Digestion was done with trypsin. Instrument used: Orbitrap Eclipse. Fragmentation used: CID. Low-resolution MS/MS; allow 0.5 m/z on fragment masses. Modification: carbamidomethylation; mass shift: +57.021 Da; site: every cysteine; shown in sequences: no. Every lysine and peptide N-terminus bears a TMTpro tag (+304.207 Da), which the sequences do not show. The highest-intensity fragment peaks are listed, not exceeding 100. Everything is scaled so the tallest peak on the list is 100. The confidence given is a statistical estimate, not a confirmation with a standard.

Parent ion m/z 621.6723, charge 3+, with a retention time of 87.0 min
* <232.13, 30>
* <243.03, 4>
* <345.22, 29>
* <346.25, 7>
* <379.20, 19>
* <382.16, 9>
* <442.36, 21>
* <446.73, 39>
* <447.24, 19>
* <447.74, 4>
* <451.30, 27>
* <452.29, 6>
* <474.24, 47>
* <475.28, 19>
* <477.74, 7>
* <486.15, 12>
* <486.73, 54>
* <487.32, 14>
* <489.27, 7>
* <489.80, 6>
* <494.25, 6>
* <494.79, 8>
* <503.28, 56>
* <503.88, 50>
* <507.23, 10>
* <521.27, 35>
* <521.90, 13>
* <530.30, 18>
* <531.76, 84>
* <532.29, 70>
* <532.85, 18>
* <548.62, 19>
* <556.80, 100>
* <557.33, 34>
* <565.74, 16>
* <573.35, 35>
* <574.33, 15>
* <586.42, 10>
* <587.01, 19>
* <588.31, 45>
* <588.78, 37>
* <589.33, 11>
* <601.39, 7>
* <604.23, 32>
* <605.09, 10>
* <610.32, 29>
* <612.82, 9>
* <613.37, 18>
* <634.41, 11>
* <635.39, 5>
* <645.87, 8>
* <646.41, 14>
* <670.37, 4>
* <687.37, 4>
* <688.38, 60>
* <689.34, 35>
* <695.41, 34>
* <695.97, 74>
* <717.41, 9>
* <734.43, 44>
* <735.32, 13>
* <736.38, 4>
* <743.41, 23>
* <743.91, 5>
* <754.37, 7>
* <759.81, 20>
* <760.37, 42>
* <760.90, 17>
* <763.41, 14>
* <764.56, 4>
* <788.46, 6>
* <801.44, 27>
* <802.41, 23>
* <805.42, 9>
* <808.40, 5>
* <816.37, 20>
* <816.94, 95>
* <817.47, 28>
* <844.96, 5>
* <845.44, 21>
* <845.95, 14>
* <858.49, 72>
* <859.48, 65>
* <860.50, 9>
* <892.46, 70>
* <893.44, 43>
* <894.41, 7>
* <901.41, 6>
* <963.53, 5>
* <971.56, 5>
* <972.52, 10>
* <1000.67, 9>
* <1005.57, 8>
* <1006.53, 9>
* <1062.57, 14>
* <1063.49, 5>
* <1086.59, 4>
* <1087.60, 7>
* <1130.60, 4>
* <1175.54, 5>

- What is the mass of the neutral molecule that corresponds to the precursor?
  1861.995 Da; that is (m/z − 1.00728) times 3.

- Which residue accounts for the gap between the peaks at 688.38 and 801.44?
  The interval measures 113.06 and matches leucine or isoleucine (L/I), residue mass 113.08.

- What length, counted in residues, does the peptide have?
  Peptide length = 14 residues.

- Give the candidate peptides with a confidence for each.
  ESLEEIGLDVELGR
Certainty: 99%
Other possibilities: none

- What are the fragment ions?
  232.13 is y2 | 345.22 is y3 | 474.24 is y4 | 573.35 is y5 | 688.38 is y6 | 801.44 is y7 | 858.49 is y8 | 971.56 is y9 | 486.73 is y9^2+ | 521.27 is b2 | 634.41 is b3 | 763.41 is b4 | 892.46 is b5 | 1005.57 is b6 | 1062.57 is b7 | 531.76 is b7^2+ | 1175.54 is b8 | 588.31 is b8^2+ | 645.87 is b9^2+ | 695.41 is b10^2+ | 760.37 is b11^2+ | 816.37 is b12^2+ | 845.44 is b13^2+ | 670.37 is y6-H2O | 503.28 is b2-H2O or b6^2+ | 475.28 is y4 M+1 | 574.33 is y5 M+1 | 635.39 is b3 M+1 | 689.34 is y6 M+1 | 764.56 is b4 M+1 | 893.44 is b5 M+1 | 1063.49 is b7 M+1

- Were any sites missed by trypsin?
  None present.